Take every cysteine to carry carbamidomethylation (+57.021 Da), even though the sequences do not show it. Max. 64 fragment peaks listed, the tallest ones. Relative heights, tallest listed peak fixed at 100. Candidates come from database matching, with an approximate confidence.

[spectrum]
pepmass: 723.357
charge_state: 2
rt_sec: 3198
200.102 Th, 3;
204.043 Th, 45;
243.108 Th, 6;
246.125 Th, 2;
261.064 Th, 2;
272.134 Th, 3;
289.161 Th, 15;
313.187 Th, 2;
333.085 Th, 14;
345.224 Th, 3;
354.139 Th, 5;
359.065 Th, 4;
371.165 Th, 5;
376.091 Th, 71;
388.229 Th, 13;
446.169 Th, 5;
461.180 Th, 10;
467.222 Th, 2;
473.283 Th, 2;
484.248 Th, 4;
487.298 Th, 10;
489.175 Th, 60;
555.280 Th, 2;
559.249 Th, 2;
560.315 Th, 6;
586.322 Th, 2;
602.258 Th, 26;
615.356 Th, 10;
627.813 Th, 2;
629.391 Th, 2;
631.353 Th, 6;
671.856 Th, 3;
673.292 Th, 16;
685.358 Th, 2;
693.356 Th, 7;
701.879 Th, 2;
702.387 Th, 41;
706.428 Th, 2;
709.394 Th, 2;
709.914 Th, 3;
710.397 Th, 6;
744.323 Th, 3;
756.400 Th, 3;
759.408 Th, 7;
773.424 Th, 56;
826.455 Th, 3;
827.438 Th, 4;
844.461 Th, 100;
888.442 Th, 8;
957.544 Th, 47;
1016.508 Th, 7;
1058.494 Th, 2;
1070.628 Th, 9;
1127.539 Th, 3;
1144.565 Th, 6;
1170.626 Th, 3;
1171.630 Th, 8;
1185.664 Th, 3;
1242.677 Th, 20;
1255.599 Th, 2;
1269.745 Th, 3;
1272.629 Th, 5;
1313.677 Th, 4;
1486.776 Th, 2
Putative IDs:
- (carb)-CGDLLAASQVVNR (0.99)
PTMs: carbamylation on the N-terminus
Chemical formula: C58H100N20O21S
Calculated monoisotopic mass: 1444.7093 Da
Bond coverage: 11 of 12
Protein match: Nuclear pore complex protein Nup93 (NUP93, Q8N1F7)
Measured neutral mass: 1444.699 Da
Order taken from the database: N12-R13
Identified fragments: b1 = 204.043, b2 = 261.064, y2-NH3 = 272.134, y2 = 289.161, int VVN = 313.187, b3 = 376.091, y3 = 388.229, a4 = 461.180, y4 = 487.298, b4 = 489.175, b5 = 602.258, y5 = 615.356, b6 = 673.292, y6-NH3 = 685.358, y6 = 702.387, y7-NH3 = 756.400, y7 = 773.424, y8-H2O = 826.455, y8-NH3 = 827.438, y8 = 844.461, y9 = 957.544, b10 = 1058.494, y10 = 1070.628, y11 = 1185.664, y12 = 1242.677

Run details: Sample: Homo sapiens. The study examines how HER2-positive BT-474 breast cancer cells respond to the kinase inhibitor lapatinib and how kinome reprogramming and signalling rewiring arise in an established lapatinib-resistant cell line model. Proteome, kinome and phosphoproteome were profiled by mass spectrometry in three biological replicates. Cleavage enzyme: trypsin. The fragments were produced by HCD.